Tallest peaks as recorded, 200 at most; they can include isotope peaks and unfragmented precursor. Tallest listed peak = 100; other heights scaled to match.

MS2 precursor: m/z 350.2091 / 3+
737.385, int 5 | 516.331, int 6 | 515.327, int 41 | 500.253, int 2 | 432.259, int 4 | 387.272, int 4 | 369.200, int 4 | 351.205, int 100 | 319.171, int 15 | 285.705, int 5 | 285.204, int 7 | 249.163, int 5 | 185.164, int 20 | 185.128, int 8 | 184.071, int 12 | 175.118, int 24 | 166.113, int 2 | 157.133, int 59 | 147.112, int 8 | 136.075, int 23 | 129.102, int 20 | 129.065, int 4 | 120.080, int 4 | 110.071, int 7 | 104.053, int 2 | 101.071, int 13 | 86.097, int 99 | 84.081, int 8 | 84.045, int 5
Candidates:
1) VIVGTFEKR [90%]
Mods: none
Elemental formula: C48H81N13O13
Theoretical neutral mass: 1047.6077 Da
Bonds covered: 3 of 8
Species: Pseudomonas putida
Precursor neutral mass: 1047.605 Da
Residues the ladder does not order: V1-V3, G4-F6, E7-K8
Explained peaks: [(86.097, "Imm-L/I"), (175.118, "y1"), (185.164, "a2"), (84.081, "Imm-K-NH3"), (285.204, "y2-H2O"), (84.045, "Imm-E-H2O"), (737.385, "y6"), (120.080, "Imm-F"), (369.200, "y6++"), (432.259, "y3")]

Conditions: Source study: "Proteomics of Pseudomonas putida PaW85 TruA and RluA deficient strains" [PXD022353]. organism=Pseudomonas putida KT2440. Sample conditions: strain: PaW85 (KT2440 isogenic); material: whole cells; genotype: rluA deletion; medium: M9 glucose + casamino acids; time: mid-log phase. The proteins were cleaved with trypsin. For these measurements the instrument was LTQ Orbitrap XL.